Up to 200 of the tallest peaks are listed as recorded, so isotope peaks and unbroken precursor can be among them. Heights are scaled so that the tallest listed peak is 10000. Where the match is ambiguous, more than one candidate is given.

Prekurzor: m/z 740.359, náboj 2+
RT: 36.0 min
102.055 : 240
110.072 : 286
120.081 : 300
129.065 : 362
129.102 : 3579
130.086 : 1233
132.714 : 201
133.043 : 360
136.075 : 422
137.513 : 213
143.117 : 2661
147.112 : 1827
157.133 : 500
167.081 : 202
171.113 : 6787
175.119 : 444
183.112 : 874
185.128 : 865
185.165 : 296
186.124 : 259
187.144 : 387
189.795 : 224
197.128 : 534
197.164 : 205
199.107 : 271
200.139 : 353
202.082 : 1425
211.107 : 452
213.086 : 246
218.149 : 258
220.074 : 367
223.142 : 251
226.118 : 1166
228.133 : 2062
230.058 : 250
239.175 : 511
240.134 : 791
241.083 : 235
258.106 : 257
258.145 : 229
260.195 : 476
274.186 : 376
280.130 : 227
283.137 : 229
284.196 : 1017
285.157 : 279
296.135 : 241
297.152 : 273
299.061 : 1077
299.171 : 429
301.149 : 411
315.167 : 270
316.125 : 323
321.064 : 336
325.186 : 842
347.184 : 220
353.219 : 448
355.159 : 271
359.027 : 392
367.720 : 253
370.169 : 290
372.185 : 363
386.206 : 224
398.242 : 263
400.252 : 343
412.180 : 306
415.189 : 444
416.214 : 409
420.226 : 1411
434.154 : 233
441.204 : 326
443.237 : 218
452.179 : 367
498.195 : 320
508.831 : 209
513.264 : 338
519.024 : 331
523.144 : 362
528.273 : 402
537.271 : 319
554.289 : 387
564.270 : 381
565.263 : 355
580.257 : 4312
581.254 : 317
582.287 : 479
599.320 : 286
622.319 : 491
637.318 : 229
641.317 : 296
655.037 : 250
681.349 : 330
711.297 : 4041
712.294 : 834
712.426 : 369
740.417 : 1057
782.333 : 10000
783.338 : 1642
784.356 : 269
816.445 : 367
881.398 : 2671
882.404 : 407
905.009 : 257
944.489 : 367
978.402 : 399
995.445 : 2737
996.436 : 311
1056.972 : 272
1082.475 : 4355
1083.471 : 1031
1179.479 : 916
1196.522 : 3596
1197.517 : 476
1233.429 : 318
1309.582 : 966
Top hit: VALNSNVAMC(+57.02)C(+57.02)IK
Assignment confidence: 99%
Monoisotopic mass: 1478.7044 Da
Intensity explained: 70%
Bond coverage: 11 of 12
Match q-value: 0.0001
Protein match: peptidylprolyl isomerase (TGGT1_314100, S7W2F0)
Protein's organism: Toxoplasma gondii
Order not shown by the fragments: V1-A2
Ion assignments: 147.112 (y1), 260.195 (y2), 420.226 (y3), 580.257 (y4), 711.297 (y5), 782.333 (y6), 881.398 (y7), 441.204 (y7^2), 995.445 (y8), 1082.475 (y9), 1196.522 (y10), 171.113 (b2), 284.196 (b3), 398.242 (b4), 599.320 (b6), 129.102 (y1-H2O), 130.086 (y1-NH3), 1179.479 (y10-NH3), 582.287 (b6-NH3), 681.349 (b7-NH3), 143.117 (a2), 157.133 (internal AL-CO), 185.128 (internal AL), 200.139 (internal LN-CO), 202.082 (internal NS), 228.133 (internal LN), 283.137 (internal SNV-H2O), 285.157 (internal NVA), 297.152 (internal LNS-H2O), 299.171 (internal ALN), 301.149 (internal SNV), 315.167 (internal LNS), 316.125 (internal NSN), 372.185 (internal SNVA), 415.189 (internal NSNV), 434.154 (internal C(+57.02)C(+57.02)I), 523.144 (internal AMC(+57.02)C(+57.02)), 133.043 (Imm-C(cam)), 783.338 (y6 13C), 882.404 (y7 13C), 1083.471 (y9 13C), 1197.517 (y10 13C)

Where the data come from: Biological source: Toxoplasma gondii GT1. Peptides were generated by digestion with trypsin. Acquisition instrument: Q Exactive Plus.